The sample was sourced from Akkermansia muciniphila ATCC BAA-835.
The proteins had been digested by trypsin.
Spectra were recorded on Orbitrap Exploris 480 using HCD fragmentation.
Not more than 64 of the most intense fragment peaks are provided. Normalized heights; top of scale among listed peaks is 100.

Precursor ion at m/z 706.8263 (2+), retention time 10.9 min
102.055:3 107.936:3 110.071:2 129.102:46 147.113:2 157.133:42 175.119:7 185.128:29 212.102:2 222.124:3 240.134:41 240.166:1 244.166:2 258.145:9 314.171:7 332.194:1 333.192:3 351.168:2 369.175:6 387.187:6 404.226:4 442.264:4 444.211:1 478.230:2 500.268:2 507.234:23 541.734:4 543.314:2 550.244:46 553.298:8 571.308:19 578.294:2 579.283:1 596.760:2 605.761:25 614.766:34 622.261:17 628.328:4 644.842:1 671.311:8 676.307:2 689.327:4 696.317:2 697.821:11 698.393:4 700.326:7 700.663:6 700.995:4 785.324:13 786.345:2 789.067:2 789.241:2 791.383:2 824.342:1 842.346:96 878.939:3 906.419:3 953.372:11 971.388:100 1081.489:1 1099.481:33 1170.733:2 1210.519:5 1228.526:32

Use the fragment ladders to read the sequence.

A neutral mass of 1411.638 Da follows from the precursor at m/z 706.8263 with charge 2+.

y ions read from the C-terminal end; the starting point is water plus a proton (19.018):
y1 175.119: +156.101 = R
y? 404.226: +229.107 = a mass that would fit Q + T
y? 507.234: +103.008 = C
y? 622.261: +115.027 = D
y? 785.324: +163.063 = Y
y? 842.346: +57.022 = G
y? 971.388: +129.042 = E
y? 1099.481: +128.093 = K
y? 1228.526: +129.045 = E
Gap between the last y ion and the whole peptide (MH+): 184.12 = a mass that would fit A + L/I

With a proton (1.007) as the starting point, the b ladder from the N-terminus reads:
b2 185.128: +184.121 = a mass that would fit A + L/I
b3 314.171: +129.043 = E
b4 442.264: +128.093 = K
b5 571.308: +129.044 = E
b6 628.328: +57.020 = G
b8 906.419: +278.091 = a mass that would fit D + Y, or F + M, or M + M(+15.99)

These steps get as far as <gap 184.121>EKEGYDC<gap 229.107>R, leaving the gaps open.

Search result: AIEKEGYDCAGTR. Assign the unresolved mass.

Gap 184.121 -> AI (184.121)
Gap 229.107 -> AGT (229.106)
The peptide's calculated mass is 1411.640 Da.

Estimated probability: 99%
What each peak is:
m/z 971.388: y(9)+
m/z 842.346: y(8)+
m/z 550.244: y(10)++
m/z 157.133: a(2)+
m/z 240.134: internal-EK-H2O
m/z 614.766: y(11)++
m/z 1099.481: y(10)+
m/z 1228.526: y(11)+
m/z 185.128: b(2)+
m/z 605.761: y(11)-H2O++
m/z 507.234: y(5)+
m/z 571.308: b(5)+
m/z 622.261: y(6)+
m/z 785.324: y(7)+
m/z 953.372: y(9)-H2O+
m/z 697.821: precursor-H2O++
m/z 258.145: internal-EK
m/z 671.311: y(12)++
m/z 553.298: b(5)-H2O+
m/z 314.171: b(3)+
m/z 175.119: y(1)+
m/z 387.187: internal-EKE
m/z 369.175: internal-EKE-H2O
m/z 1210.519: y(11)-H2O+
m/z 541.734: y(10)-NH3++
m/z 442.264: b(4)+
m/z 404.226: y(4)+
m/z 628.328: b(6)+
m/z 906.419: b(8)+
m/z 102.055: imm(E)
m/z 543.314: a(5)+
m/z 500.268: internal-IEKE
m/z 478.230: internal-KEGY
m/z 824.342: y(8)-H2O+
m/z 444.211: internal-EKEG